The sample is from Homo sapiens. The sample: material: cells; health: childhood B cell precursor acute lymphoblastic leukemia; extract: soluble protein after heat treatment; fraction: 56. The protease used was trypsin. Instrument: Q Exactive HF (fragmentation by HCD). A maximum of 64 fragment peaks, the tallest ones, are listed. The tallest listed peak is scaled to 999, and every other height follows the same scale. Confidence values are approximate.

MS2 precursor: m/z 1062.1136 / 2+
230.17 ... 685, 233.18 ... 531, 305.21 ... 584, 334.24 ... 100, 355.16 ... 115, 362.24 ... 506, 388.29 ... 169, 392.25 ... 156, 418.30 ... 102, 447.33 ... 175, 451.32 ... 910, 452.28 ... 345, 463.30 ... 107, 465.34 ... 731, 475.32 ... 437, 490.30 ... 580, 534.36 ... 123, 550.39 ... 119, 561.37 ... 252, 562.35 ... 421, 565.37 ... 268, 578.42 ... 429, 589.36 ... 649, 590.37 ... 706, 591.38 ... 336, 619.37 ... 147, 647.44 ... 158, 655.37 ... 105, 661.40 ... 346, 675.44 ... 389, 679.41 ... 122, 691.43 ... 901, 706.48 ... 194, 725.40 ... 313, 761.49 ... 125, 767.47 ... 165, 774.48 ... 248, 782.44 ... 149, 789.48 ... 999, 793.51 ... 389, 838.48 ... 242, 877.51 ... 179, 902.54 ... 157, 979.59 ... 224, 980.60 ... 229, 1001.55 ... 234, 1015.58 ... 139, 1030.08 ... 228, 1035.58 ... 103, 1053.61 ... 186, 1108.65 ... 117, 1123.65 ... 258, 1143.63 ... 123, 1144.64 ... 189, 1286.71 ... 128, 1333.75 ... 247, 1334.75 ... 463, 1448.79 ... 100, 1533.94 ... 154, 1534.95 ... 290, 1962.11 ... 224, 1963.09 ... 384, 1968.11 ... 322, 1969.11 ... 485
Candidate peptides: {"[+304.2071]-WVAIQSVSAWPE[+14.0157]K[+304.2071]": 0.85}
Mods: a TMTpro tag on the N-terminus, methylation on E12 and a TMTpro tag on K13; Monoisotopic mass: 2122.2072 Da; Error: +2.6 ppm; Backbone bonds with an ion: 8 of 12; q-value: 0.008; Protein's organism: Homo sapiens; Residues whose order the peaks leave open: W1-V2, S6-V7, S8-A9, P11-E12
Fragment ions: 305.21 cleaved tag | 451.32 y1 | 463.30 a1 | 590.37 b2 | 661.40 b3 | 691.43 y3 | 774.48 b4 | 877.51 y4 | 902.54 b5 | 1035.58 y6 | 1053.61 precursor-NH3²⁺